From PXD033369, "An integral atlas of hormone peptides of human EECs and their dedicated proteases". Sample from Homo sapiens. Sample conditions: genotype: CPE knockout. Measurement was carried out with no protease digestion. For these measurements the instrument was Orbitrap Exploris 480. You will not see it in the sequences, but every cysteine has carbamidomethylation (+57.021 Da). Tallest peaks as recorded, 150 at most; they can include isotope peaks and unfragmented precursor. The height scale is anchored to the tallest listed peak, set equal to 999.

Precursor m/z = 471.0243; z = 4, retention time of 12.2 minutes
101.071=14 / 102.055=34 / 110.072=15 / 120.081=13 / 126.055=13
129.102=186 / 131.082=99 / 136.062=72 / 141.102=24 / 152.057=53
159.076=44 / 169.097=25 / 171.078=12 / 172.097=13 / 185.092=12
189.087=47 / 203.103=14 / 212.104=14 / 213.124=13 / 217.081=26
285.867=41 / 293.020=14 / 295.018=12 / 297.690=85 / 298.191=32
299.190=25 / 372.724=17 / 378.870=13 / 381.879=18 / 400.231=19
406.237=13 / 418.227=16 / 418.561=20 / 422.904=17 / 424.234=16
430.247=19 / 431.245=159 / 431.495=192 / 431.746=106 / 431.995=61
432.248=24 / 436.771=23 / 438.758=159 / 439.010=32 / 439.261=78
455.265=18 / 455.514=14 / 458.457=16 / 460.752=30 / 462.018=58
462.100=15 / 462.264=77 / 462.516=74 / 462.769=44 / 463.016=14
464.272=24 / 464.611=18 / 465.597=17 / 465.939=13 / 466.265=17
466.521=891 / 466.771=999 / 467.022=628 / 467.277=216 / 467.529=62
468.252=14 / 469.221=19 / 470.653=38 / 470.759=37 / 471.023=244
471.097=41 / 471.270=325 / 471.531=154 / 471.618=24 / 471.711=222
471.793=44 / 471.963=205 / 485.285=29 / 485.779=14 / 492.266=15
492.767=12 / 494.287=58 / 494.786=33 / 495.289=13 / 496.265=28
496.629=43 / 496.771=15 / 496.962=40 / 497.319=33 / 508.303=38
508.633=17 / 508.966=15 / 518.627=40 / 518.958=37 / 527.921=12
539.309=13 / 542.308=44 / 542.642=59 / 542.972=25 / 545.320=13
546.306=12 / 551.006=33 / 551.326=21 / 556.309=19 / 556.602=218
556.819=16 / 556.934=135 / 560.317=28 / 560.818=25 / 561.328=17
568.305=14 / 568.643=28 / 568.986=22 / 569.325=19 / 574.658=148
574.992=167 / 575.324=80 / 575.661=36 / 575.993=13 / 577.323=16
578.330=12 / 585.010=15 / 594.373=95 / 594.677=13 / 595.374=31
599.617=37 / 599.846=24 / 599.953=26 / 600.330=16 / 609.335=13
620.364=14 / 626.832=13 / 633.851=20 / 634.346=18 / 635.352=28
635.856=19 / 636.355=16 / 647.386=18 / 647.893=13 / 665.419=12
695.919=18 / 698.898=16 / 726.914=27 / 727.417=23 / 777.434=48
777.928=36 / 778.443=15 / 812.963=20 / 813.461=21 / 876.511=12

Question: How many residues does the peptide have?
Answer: 16 residues.

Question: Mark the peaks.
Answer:
213.12: y2 +PP
497.32: y4 +KR
594.37: y5 +P
297.69: y5(2+)
665.42: y6 +A
876.51: y8 +PN
438.76: y8(2+)
496.27: y9(2+) +D
560.32: y10(2+) +K
633.85: y11(2+) +F
422.90: y11(3+)
465.60: y12(3+) +K
508.30: y13(3+) +K
551.01: y14(3+) +K
462.26: b12(3+)
430.25: y8-NH3(2+)
299.19: b5-H2O(2+)
372.72: b6-H2O(2+)
436.77: b7-H2O(2+)
494.29: b8-H2O(2+)
600.33: b10-NH3(2+)
635.35: b11-H2O(2+)
102.06: a1
203.10: a2
466.52: parent-H2O(4+)
466.77: parent-NH3(4+)
471.02: parent(4+)
141.10: AP-CO internal
169.10: AP internal
212.10: PN internal
120.08: Imm-F
298.19: y5(2+) iso1
439.26: y8(2+) iso1
467.02: parent-NH3(4+) iso1
467.28: parent-NH3(4+) iso2
467.53: parent-NH3(4+) iso3
471.27: parent(4+) iso1
494.79: b8-H2O(2+) iso1
495.29: b8-H2O(2+) iso2
496.77: y9(2+) iso1
508.63: y13(3+) iso1
508.97: y13(3+) iso2
560.82: y10(2+) iso1
595.37: y5 iso1
634.35: y11(2+) iso1
635.86: b11-H2O(2+) iso1
636.36: b11-H2O(2+) iso2

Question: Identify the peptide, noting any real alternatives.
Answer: ETKKKFKDPNAPKRPP
Match confidence: 0.99

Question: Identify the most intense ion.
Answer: That's parent-NH3(4+) at m/z 466.771, in other words the whole peptide after loss of ammonia.

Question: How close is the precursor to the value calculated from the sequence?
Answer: Expected m/z 471.0231; deviation +2.6 ppm.